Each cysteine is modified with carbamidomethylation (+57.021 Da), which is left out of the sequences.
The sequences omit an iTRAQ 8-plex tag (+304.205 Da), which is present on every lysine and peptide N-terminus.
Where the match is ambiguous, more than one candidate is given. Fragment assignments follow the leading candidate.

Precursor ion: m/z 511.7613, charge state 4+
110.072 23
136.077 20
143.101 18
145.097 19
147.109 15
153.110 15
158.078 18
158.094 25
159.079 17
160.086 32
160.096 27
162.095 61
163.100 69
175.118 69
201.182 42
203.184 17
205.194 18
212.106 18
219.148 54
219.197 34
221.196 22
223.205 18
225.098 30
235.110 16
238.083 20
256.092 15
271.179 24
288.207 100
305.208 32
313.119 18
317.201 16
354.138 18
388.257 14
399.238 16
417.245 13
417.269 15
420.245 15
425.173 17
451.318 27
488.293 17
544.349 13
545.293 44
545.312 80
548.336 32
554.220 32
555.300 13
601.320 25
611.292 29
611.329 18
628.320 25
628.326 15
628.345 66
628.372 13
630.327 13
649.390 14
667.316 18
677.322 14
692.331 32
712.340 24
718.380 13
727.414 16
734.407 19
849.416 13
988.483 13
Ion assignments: 175.12 (y1) | 288.21 (y2) | 417.25 (y3) | 420.25 (b1) | 734.41 (b4) | 545.29 (b7^2) | 158.09 (y1-NH3) | 271.18 (y2-NH3) | 399.24 (y3-H2O) | 136.08 (immonium Y)
Leading candidate: DNLSAQRVYEM[Oxidation]EIR (0.90)
Calculated mass: 2043.0362 Da; Mass error: -9.8 ppm; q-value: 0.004; Species: Felis catus; Observed mass: 2043.016 Da

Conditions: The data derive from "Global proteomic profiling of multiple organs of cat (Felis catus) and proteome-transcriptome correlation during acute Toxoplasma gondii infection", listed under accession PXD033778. The sample analysed here came from Felis catus. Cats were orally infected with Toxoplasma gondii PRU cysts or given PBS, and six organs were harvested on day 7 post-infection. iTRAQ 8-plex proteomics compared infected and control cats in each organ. Proteins were subjected to digestion with trypsin. These spectra were measured on TripleTOF 5600.